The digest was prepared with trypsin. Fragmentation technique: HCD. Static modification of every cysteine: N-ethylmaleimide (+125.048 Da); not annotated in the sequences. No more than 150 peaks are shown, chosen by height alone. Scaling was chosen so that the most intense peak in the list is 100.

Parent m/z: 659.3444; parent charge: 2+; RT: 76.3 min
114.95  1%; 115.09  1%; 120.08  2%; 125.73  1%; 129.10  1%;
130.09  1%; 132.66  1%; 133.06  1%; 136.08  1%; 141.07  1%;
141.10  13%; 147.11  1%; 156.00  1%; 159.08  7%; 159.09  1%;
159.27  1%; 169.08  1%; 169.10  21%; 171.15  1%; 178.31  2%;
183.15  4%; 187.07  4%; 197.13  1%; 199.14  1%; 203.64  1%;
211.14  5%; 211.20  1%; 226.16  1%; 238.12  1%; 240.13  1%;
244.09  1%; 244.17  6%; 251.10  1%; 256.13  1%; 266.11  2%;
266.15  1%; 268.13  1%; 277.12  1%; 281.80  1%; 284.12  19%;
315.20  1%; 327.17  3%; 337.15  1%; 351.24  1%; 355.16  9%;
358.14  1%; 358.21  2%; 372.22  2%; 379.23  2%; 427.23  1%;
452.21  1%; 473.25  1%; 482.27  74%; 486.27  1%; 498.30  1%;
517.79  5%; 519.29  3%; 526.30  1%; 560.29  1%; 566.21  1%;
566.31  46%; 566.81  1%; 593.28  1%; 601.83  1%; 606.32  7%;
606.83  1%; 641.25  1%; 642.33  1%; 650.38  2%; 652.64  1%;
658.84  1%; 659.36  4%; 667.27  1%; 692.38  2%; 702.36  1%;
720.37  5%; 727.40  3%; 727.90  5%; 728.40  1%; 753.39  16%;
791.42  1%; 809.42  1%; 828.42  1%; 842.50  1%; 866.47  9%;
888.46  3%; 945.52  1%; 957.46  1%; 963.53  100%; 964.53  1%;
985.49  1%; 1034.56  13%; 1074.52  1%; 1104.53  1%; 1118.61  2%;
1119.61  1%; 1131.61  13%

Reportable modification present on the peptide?
Negative.

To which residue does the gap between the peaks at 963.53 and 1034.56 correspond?
Peak-to-peak difference 71.03; matches alanine (A), residue mass 71.04.

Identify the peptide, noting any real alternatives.
DAPAPLFSFGAPK (secure, 99%)

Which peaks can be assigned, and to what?
147.11 is y1; 244.17 is y2; 315.20 is y3; 372.22 is y4; 519.29 is y5; 606.32 is y6; 753.39 is y7; 866.47 is y8; 963.53 is y9; 482.27 is y9++; 1034.56 is y10; 517.79 is y10++; 1131.61 is y11; 566.31 is y11++; 601.83 is y12++; 187.07 is b2; 284.12 is b3; 355.16 is b4; 1074.52 is b11; 129.10 is y1-H2O; 130.09 is y1-NH3; 226.16 is y2-H2O; 945.52 is y9-H2O; 266.11 is b3-H2O; 337.15 is b4-H2O; 159.08 is a2; 256.13 is a3; 327.17 is a4; 141.10 is AP-CO internal; 169.10 is AP internal; 183.15 is PL-CO internal; 211.14 is PL internal; 240.13 is APA internal; 266.15 is PAP internal; 358.21 is PLF internal; 379.23 is PAPL internal; 526.30 is PAPLF internal; 120.08 is Imm-F; 566.81 is y11++ isotope; 964.53 is y9 isotope

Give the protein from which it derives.
Uncharacterized protein (FGENESH: predicted gene_5.73, A0A0K3CDJ5, Rhodotorula toruloides), residues 1038 to 1050.

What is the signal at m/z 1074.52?
The ion b11 gives the peak at m/z 1074.52; it corresponds to the first 11 residues (DAPAPLFSFGA), charge 1+.

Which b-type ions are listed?
b2, b3, b4 and b11.

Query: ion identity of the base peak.
m/z 963.53 is identified as y9, representing the last 9 residues (PLFSFGAPK), charge 1+.